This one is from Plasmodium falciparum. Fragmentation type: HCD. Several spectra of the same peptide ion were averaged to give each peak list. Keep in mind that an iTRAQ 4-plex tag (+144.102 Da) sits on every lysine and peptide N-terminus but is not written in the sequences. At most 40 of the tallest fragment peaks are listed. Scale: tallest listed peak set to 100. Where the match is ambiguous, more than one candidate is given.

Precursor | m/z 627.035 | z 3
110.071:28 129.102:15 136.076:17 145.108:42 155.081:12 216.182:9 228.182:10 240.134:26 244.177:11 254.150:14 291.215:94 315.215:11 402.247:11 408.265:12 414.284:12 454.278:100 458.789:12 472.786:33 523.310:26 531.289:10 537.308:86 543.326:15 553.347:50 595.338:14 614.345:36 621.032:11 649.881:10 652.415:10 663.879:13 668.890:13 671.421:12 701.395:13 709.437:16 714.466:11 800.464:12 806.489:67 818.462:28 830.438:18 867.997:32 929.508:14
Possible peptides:
1. VAVEKEEPGVVYK (99%)
Modifications: only the fixed ones
Formula: C78[13C]9H143N18[15N]3O24
Source protein: V-type proton ATPase catalytic subunit A (vapA, Q76NM6)
Location: 4-16
Residues whose order the peaks leave open: none
Interpreted peaks: 454.28: y2+ | 291.22: y1+ | 537.31: b7++ | 806.49: y6+ | 553.35: y3+ | 145.11: whole tag | 614.35: b9++ | 472.79: b6++ | 818.46: y12++ | 136.08: imm(Y) | 709.44: y5+ | 543.33: b4+ | 254.15: internal-PGV | 663.88: b10++ | 668.89: y9++ | 414.28: b3+ | 408.27: b5++ | 155.08: internal-PG | 402.25: internal-EK | 621.03: prec-H2O+++ | 315.22: b2+ | 244.18: b1+ | 531.29: internal-EKE | 652.42: y4+ | 216.18: a1+